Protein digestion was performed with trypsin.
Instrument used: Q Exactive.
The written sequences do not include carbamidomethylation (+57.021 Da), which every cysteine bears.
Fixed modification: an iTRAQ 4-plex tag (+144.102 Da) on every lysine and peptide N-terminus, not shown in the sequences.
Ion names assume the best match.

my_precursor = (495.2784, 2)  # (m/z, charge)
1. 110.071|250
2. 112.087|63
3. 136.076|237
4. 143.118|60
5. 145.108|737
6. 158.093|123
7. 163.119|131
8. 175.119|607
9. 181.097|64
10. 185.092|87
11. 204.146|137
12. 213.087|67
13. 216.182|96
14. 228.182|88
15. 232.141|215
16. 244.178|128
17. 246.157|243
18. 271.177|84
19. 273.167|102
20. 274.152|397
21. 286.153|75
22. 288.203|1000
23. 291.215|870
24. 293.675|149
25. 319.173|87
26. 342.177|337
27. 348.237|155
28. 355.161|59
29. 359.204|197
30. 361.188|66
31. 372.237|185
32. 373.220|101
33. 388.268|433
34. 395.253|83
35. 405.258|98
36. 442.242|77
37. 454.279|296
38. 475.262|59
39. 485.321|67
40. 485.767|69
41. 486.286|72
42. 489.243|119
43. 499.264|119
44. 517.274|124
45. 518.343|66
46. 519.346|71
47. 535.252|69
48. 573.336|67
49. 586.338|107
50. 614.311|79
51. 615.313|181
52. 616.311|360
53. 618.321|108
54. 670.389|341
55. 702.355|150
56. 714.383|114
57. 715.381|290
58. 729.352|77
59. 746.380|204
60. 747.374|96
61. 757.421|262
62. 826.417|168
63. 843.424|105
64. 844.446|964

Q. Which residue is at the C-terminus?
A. Arginine (R).

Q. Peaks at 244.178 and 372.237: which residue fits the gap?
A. The two peaks differ by 128.059; this matches glutamine (Q), residue mass 128.059.

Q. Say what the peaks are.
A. 175.119 = y1 +R | 288.203 = y2 +L | 618.321 = y6 | 746.380 = y7 +Q | 244.178 = b1 +V | 372.237 = b2 +Q | 702.355 = b6 | 158.093 = y1-17 | 271.177 = y2-17 | 729.352 = y7-17 | 216.182 = a1 | 112.087 = imm(R-17) | 145.108 = intact tag

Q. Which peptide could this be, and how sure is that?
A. VQAGSDLR [highly likely]

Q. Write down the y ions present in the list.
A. y1, y2, y6 and y7.

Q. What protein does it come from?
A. Solute carrier family 38 member 10 (Slc38a10, Q5I012), residues 1014 to 1021.